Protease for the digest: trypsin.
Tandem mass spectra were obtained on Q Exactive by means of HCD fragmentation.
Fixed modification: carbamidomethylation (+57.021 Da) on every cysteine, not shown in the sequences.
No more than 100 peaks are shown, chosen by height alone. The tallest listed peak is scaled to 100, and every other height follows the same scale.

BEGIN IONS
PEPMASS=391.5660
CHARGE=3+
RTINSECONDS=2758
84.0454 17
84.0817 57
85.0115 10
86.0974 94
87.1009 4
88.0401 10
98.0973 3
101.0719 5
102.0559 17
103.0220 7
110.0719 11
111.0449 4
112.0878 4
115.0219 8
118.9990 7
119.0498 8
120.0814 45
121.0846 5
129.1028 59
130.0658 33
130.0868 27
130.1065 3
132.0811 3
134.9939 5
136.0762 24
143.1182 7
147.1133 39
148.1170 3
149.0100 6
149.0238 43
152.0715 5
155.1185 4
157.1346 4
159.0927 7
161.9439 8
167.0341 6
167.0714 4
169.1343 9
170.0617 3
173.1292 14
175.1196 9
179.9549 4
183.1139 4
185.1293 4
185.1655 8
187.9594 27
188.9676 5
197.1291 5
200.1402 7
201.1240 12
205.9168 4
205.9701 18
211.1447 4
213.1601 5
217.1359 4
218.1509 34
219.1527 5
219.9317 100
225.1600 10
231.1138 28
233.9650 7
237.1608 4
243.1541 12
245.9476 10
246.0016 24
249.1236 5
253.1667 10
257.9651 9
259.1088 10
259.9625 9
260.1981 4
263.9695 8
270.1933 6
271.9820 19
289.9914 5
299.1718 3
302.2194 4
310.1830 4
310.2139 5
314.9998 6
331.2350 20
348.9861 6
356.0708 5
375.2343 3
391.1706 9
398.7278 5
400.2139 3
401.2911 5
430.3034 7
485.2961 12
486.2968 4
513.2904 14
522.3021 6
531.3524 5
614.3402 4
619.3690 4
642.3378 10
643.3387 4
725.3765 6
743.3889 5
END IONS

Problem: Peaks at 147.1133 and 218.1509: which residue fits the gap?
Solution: The two peaks differ by 71.0376; this matches alanine (A), residue mass 71.0371.

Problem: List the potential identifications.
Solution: IRGWETVIAK
Posterior probability: 99%

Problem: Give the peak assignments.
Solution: 84.0454: Imm-E-H2O, 84.0817: Imm-K-NH3, 86.0974: Imm-L/I, 87.1009: Imm-L/I 13C, 102.0559: Imm-E, 112.0878: Imm-R-NH3, 129.1028: y1-H2O, 130.0868: y1-NH3, 130.1065: y1-H2O 13C, 147.1133: y1, 148.1170: y1 13C, 159.0927: Imm-W, 200.1402: y2-H2O, 201.1240: y2-NH3, 218.1509: y2, 219.1527: y2 13C, 253.1667: b2-NH3, 270.1933: b2, 331.2350: y3, 430.3034: y4, 485.2961: a4, 486.2968: a4 13C, 513.2904: b4, 531.3524: y5, 614.3402: a5, 642.3378: b5, 643.3387: b5 13C, 725.3765: b6-H2O, 743.3889: b6

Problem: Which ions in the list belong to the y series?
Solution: y1, y2, y3, y4 and y5.

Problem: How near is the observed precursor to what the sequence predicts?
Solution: Theoretical m/z 391.5644; mass error +4.1 ppm.

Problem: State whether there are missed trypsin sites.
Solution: The missed-cleavage count is 1, with no cut after R2.